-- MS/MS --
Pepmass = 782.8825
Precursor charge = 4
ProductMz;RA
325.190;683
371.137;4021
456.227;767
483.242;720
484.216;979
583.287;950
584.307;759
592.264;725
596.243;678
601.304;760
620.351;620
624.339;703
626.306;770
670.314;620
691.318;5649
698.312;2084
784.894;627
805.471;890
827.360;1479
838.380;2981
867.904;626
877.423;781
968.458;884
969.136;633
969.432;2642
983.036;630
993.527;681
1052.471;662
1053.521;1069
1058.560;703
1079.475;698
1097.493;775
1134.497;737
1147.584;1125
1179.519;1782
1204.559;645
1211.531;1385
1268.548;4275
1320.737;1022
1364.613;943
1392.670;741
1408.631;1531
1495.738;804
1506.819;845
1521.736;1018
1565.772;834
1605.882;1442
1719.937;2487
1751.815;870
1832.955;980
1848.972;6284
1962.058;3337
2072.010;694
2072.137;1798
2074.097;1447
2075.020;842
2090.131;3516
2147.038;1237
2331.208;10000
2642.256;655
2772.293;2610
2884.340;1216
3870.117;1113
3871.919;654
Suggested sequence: LLEMNLMHAPQVADAILGNQMFTHYDR
Chance of being right: 90%
Calculated monoisotopic mass: 3127.5042 Da | Precursor mass error: -1.0 ppm | Intensity explained: 30% | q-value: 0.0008 | Protein: Clathrin heavy chain 1 (CLTC, Q00610) | Position in protein: 584-610 | Taxon: Homo sapiens | Neutral mass: 3127.501 Da | Residues the ladder does not order: L1-M4, L6-H8, P10-V12, A13-D14, A15-L17, T23-R27
Identified fragments: {"691.318": "y5", "1268.548": "y10", "838.380": "y6", "969.432": "y7", "1211.531": "y9", "2147.038": "y19", "2884.340": "y25-18", "1053.521": "b9", "583.287": "b5-18", "1364.613": "y11-17", "1751.815": "y15", "1565.772": "y13", "1097.493": "y8", "601.304": "b5", "483.242": "b8-17(2+)", "1079.475": "y8-18", "325.190": "PQV internal", "2642.256": "y23", "867.904": "y15-17(2+)"}

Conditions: The specimen is from Homo sapiens. Proteolysis was carried out with trypsin. Spectra from timsTOF Pro. These are deconvoluted peaks, so an ion of higher charge, the precursor included, can appear at its 1+ m/z.